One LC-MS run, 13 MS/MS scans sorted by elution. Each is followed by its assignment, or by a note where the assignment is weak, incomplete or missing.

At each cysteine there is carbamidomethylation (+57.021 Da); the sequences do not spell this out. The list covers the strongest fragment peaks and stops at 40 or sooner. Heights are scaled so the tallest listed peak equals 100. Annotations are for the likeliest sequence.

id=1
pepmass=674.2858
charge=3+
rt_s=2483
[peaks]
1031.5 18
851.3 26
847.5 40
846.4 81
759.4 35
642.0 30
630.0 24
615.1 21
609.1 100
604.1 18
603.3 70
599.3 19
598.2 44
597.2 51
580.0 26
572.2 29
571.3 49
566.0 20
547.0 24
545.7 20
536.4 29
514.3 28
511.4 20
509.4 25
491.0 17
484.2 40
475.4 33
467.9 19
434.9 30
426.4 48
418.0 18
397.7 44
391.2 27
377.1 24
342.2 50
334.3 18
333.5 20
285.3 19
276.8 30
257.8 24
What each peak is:
377.1,y3
514.3,y4
257.8,y4 2+
571.3,y5
759.4,y7
846.4,y8
1031.5,y10
615.1,y12-H3PO4 2+
484.2,b5-H3PO4
597.2,b6-H3PO4
475.4,b9-H3PO4 2+
642.0,precursor-H3PO4 3+
847.5,y8 M+1
Candidate: RSGS[Phospho]NIS[Phospho]QGQSSTGHTTR, probability 50%; alternatively RS[Phospho]GSNIS[Phospho]QGQSSTGHTTR, probability 45%
The peaks do not settle the modification site.

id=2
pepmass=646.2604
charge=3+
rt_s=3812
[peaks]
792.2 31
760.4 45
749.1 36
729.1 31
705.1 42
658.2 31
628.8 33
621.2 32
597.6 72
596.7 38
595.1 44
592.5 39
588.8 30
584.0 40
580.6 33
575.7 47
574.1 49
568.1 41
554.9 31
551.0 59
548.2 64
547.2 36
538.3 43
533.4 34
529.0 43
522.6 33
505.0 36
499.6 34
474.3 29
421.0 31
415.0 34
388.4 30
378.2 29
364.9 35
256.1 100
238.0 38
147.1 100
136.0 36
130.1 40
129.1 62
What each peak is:
147.1,y1
547.2,y10 2+
749.1,y14 2+
792.2,y15 2+
129.1,y1-H2O
Candidate: S[Phospho]GESSNSDAM[Oxidation]GKDDDVVK, probability 75%; alternatively SGES[Phospho]SNSDAM[Oxidation]GKDDDVVK, probability 10%
The peaks do not settle the modification site.

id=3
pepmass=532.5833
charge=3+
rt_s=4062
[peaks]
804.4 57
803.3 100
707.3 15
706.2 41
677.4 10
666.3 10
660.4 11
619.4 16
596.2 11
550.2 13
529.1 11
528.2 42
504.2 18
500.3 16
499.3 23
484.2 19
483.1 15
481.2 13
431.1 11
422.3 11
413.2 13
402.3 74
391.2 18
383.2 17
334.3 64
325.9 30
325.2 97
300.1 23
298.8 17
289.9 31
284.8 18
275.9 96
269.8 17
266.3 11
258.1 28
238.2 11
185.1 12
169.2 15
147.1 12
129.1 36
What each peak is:
147.1,y1
275.9,y2
391.2,y3
504.2,y4
619.4,y5
706.2,y6
803.3,y7
402.3,y7 2+
129.1,y1-H2O
258.1,y2-H2O
325.2,b3-H2O
413.2,b4-NH3
499.3,b5-H3PO4
596.2,b6-H3PO4
298.8,b6-H3PO4 2+
666.3,a6
707.3,y6 M+1
804.4,y7 M+1
Candidate: VKDSS[Phospho]PVPSDLDEK, probability 80%; alternatively VKDS[Phospho]SPVPSDLDEK, probability 20%
The peaks do not settle the modification site.

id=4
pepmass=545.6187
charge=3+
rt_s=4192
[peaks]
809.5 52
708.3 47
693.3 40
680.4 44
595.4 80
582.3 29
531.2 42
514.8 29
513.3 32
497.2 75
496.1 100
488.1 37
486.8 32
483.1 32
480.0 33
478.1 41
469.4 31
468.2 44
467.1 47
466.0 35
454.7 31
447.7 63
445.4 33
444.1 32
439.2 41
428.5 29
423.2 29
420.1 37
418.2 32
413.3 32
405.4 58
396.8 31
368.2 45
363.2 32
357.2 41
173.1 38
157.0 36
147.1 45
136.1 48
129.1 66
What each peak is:
147.1,y1
357.2,y3
444.1,y4
531.2,y5
368.2,b3
467.1,b4
595.4,b5
708.3,b6
809.5,b7
405.4,b7 2+
129.1,a1 or y1-H2O
513.3,precursor-H3PO4 3+
Candidate: RPNVQLTQS[Phospho]SSPIK, probability 75%; alternatively RPNVQLTQSS[Phospho]SPIK, probability 10%; alternatively RPNVQLTQSSS[Phospho]PIK, probability 10%
The peaks do not settle the modification site.

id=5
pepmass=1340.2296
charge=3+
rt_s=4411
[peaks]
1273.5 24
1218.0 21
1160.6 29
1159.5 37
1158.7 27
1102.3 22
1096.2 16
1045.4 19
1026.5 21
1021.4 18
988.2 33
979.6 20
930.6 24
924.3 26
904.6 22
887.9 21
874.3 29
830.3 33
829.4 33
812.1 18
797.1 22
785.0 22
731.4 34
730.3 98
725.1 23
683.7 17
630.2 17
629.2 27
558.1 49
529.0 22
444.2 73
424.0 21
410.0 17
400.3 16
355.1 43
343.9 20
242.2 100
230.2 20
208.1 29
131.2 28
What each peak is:
444.2,y4
558.1,y5
629.2,y6
730.3,y7
829.4,y8
930.6,y9
1158.7,y11
924.3,y18 2+
988.2,y19 2+
1045.4,y20 2+
1102.3,y21 2+
1159.5,y22 2+
242.2,b2
355.1,b3
1026.5,y10-H2O
1273.5,y12 or y24 2+
731.4,y7 M+1
Candidate: LQINDSDNDNDDNNNDNNKGDGNDDDNNTVTANPTAR, probability 90%

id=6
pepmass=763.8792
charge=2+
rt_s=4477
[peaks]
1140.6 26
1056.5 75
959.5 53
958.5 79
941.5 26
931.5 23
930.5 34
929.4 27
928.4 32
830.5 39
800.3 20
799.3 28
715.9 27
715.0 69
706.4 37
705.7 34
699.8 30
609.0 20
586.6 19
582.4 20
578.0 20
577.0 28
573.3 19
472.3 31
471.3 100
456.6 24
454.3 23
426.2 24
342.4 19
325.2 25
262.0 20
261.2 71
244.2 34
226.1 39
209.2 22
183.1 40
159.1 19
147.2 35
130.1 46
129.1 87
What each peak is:
147.2,y1
261.2,y2
471.3,y4
799.3,b6
928.4,b7
1056.5,b8
454.3,y4-NH3
582.4,y5-NH3
426.2,b4-H3PO4
573.3,b5-H3PO4
830.5,b7-H3PO4
958.5,b8-H3PO4
129.1,a1
715.0,precursor-H3PO4 2+
472.3,y4 M+1
959.5,b8-H3PO4 M+1
Candidate: RISS[Phospho]FQEQPLNK, probability 60%; alternatively RIS[Phospho]SFQEQPLNK, probability 40%
The peaks do not settle the modification site.

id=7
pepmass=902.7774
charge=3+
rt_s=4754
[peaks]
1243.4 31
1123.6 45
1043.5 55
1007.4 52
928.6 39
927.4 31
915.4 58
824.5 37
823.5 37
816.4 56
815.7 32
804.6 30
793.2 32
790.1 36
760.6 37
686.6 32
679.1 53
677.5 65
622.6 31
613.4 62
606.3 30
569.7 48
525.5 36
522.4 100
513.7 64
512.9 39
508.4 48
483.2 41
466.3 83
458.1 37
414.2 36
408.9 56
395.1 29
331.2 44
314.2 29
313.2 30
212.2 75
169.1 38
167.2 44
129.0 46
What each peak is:
331.2,y3
927.4,y8
1123.6,y10
212.2,b2
313.2,b3
816.4,b7
408.9,b7 2+
915.4,b8
1043.5,b9
522.4,b9 2+
622.6,b11 2+
414.2,y4-H3PO4
928.6,y9-H3PO4
Candidate: PNTHTQHVQISEPNPVNTLST[Phospho]PSK, probability 80%; alternatively PNTHTQHVQISEPNPVNTLS[Phospho]TPSK, probability 10%; alternatively PNTHTQHVQISEPNPVNT[Phospho]LSTPSK, probability 5%
The peaks do not settle the modification site.

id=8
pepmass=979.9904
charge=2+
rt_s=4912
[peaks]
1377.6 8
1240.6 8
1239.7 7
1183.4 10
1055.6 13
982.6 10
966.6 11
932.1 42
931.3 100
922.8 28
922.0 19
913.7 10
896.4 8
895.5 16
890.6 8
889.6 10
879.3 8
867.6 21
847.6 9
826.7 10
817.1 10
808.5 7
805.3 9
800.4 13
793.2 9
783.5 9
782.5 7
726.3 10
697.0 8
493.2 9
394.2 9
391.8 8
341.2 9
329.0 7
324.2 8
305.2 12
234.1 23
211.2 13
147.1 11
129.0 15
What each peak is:
147.1,y1
234.1,y2
305.2,y3
493.2,y5
879.3,y9
341.2,b3
800.4,b8
913.7,b9
211.2,b2-NH3
324.2,b3-NH3
782.5,b8-H2O
783.5,b8-NH3
895.5,b9-H2O
982.6,b10-H3PO4
1240.6,b13-H3PO4
129.0,a1 or y1-H2O
931.3,precursor-H3PO4 2+
896.4,b9-H2O M+1
Candidate: RALSTASLIS[Phospho]SNGQTSASK, probability 70%; alternatively RALSTASLISS[Phospho]NGQTSASK, probability 15%; alternatively RALS[Phospho]TASLISSNGQTSASK, probability 5%
The peaks do not settle the modification site.

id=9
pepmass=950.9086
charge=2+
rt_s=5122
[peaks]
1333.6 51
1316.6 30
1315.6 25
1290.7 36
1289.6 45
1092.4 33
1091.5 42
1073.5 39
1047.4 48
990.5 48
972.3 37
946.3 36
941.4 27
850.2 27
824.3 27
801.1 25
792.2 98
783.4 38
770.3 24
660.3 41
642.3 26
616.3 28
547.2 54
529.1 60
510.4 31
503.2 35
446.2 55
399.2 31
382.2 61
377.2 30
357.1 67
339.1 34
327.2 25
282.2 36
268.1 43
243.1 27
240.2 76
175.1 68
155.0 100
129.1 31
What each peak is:
377.2,y3
850.2,y15 2+
357.1,b4
446.2,y4-H3PO4
547.2,y5-H3PO4
660.3,y6-H3PO4
990.5,y9-H3PO4
1091.5,y10-H3PO4
1333.6,y12-H3PO4
801.1,y15-H3PO4 2+
282.2,b3-H2O
339.1,b4-H2O
175.1,y1 or a2
1092.4,y10-H3PO4 M+1
Candidate: DSPGINQTTNDITS[Phospho]SDR, probability 75%; alternatively DSPGINQTTNDITSS[Phospho]DR, probability 10%; alternatively DSPGINQTTNDIT[Phospho]SSDR, probability 10%
The peaks do not settle the modification site.

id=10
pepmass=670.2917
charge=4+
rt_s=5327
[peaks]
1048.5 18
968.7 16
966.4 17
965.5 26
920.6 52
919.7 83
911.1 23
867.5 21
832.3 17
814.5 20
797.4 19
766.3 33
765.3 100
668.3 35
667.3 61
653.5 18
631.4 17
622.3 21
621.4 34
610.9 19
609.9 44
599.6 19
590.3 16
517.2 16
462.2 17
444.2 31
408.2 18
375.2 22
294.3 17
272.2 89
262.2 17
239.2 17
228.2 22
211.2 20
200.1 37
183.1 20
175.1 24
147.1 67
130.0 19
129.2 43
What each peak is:
147.1,y1
294.3,y2
408.2,y3
262.2,y4 2+
968.7,y15 2+
175.1,b2
129.2,y1-H2O
609.9,y10-H3PO4 2+
667.3,y11-H3PO4 2+
814.5,y13-H3PO4 2+
911.1,y14-H2O 2+
272.2,b3-NH3
919.7,y14 2+ or y15-H3PO4 2+
Candidate: SSNTDTHPLMYDNRLS[Phospho]QDDNFK, probability 98%

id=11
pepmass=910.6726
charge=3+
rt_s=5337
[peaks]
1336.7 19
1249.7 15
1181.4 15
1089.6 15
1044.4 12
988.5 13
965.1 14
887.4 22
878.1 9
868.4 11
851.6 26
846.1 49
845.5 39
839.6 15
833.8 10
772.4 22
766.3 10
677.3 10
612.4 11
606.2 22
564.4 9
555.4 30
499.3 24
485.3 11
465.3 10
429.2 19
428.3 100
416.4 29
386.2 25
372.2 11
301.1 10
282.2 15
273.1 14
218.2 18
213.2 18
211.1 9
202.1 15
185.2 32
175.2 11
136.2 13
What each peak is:
175.2,y1
386.2,y3
766.3,y6
465.3,y7 2+
1044.4,y8
606.2,b6
868.4,b8
1089.6,b18 2+
555.4,y9-H3PO4 2+
677.3,y11-H3PO4 2+
416.4,y7-H3PO4 2+ or b4-H2O
1181.4,b11-H3PO4 or y19-H3PO4 2+
878.1,precursor-H3PO4 3+
136.2,Y immonium
Candidate: GRGYGDFDS[Phospho]EDEDYDYGRS[Phospho]PNR, probability 99%

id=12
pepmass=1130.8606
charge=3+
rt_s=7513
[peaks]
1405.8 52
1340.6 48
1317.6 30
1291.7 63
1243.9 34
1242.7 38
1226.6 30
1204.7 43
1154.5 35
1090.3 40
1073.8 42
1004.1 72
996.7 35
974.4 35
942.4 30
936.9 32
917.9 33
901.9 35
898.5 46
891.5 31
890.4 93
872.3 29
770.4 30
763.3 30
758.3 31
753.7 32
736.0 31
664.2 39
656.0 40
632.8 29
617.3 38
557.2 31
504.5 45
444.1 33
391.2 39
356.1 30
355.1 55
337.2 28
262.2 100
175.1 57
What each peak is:
175.1,y1
262.2,y2
391.2,y3
504.5,y4
617.3,y5
1204.7,y11
1291.7,y12
1405.8,y13
1340.6,b12
890.4,y8 or y17 2+
Candidate: AASDQNKS[Phospho]TDELPSSTAMANSNSITTALLESR, probability 35%; alternatively AAS[Phospho]DQNKSTDELPSSTAMANSNSITTALLESR, probability 30%; alternatively AASDQNKST[Phospho]DELPSSTAMANSNSITTALLESR, probability 20%
The peaks do not settle the modification site.

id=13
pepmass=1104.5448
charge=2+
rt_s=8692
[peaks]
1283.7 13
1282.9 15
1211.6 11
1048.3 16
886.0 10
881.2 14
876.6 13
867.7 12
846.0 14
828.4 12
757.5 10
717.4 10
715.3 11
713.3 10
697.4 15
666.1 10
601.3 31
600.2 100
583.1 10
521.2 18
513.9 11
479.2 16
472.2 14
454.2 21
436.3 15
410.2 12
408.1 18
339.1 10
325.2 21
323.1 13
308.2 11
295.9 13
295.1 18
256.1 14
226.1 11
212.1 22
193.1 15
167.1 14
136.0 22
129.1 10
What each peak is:
600.2,y5
713.3,y6
876.6,y7
1211.6,y10
1282.9,y11
308.2,b3
129.1,y1-H2O
715.3,b7-H3PO4
828.4,b8-H3PO4
193.1,a2
136.0,Y immonium
601.3,y5 M+1
Candidate: GYSIS[Phospho]PQIAYTAYLPNLEK, probability 90%

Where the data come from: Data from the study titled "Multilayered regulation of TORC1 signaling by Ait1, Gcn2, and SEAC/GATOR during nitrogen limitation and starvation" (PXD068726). Species: Saccharomyces cerevisiae. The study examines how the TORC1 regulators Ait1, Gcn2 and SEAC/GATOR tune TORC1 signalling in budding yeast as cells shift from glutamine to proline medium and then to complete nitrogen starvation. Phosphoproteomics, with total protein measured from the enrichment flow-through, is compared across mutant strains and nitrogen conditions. The peptides come from proteins digested with trypsin. Acquisition instrument: Orbitrap Fusion Lumos. Fragment masses are of low resolution, good to about 0.5 m/z.